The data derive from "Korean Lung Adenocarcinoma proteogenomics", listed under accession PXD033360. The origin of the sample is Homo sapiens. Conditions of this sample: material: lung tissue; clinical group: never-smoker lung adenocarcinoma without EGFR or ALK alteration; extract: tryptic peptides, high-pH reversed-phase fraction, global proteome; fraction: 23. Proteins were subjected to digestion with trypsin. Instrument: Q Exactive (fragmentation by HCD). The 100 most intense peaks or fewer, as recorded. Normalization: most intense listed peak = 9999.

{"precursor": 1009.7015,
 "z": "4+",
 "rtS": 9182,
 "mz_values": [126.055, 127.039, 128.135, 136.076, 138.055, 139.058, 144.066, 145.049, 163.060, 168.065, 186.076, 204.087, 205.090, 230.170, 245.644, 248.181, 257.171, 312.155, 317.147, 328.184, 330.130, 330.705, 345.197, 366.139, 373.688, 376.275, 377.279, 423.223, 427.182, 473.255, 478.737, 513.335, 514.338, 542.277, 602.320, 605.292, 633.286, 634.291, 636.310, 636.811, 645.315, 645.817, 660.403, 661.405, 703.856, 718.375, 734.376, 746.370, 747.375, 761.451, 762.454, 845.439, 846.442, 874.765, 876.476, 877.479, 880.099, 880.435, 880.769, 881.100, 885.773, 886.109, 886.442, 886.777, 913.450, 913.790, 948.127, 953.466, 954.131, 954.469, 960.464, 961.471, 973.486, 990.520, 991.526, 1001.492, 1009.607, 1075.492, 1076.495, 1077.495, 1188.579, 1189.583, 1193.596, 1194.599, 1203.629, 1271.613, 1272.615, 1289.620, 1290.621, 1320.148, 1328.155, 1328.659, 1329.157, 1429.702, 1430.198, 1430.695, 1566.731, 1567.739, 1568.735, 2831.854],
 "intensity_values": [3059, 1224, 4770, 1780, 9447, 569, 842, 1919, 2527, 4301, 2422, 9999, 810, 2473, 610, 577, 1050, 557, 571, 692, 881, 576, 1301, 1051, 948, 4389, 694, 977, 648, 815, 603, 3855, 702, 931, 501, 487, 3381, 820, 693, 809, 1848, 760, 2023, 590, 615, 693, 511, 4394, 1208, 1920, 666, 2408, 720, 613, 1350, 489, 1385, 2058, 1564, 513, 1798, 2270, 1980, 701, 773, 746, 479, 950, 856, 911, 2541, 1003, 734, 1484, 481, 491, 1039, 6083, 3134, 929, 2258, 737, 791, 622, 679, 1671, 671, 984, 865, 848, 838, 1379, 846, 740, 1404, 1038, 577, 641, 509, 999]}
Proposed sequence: [TMT6plex]-DQC[Carbamidomethyl]IVDDITYNVN[Glycan:HexNAc2Hex6]DTFHK[TMT6plex] selected as M+2 (good, 90%)
PTMs: a TMT 6/10/11-plex tag on the N-terminus, carbamidomethylation on C3, an N-glycan of composition HexNAc2Hex6 on N13 and a TMT 6/10/11-plex tag on K18; Molecular formula: C162[13C]8H267N29[15N]2O78S; Calculated mass: 4032.7809 Da; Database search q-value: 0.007; Protein: Fibronectin (FN1, P02751); Protein positions: 516-533; Precursor neutral mass: 4034.777 Da (M+2 peak)
Fragment annotation: ox HexNAc 204.087; ox HexNAc fragment 138.055; b7 1075.492; reporter ion 128.135; b4 746.370; y1 376.275; ox HexNAc-2H2O 168.065; y2 513.335; b3 633.286; b7 M+1 1076.495; b6 960.464; tag ion 230.170; ox HexNAc-H2O 186.076; b5 845.439; Y0^3 M+1 886.109; b8 1188.579; y3 660.403; Y0^3 M+2 886.442; y4 761.451; Y0^3 885.773; imm Y 136.076; b9-H2O 1271.613; y6 990.520; Y1^2 M+1 1430.198; Y0^2 M+1 1328.659; y5 876.476; b1 345.197; b4 M+1 747.375; ox HexHexNAc 366.139; y2^2 257.171; Y1^2 M+2 1430.695; b6 M+1 961.471; b9 1289.620; Y1^3 953.466; b7 M+2 1077.495; int. VDD 330.130; b9 M+1 1290.621; Y0^2 M+2 1329.157; ox HexNAc fragment 144.066; Y0^2 1328.155; b3 M+1 634.291; b2 473.255; ox HexNAc M+1 205.090; Y1^2 1429.702; b8 M+1 1189.583; y6-NH3 973.486; b5 M+1 846.442; y2 M+1 514.338; Y0^3 M+3 886.777; y1 M+1 377.279; a4 718.375; int. IVD 328.184; y8 1203.629; b9-H2O M+1 1272.615; y4 M+1 762.454; b11 M+1 1567.739; y3 M+1 661.405; b11 1566.731; y3^2 330.705; ox HexNAc fragment M+1 139.058; y10^2 734.376; b11 M+2 1568.735; y8^2 602.320; y5 M+1 877.479; a3 605.292; y6 M+1 991.526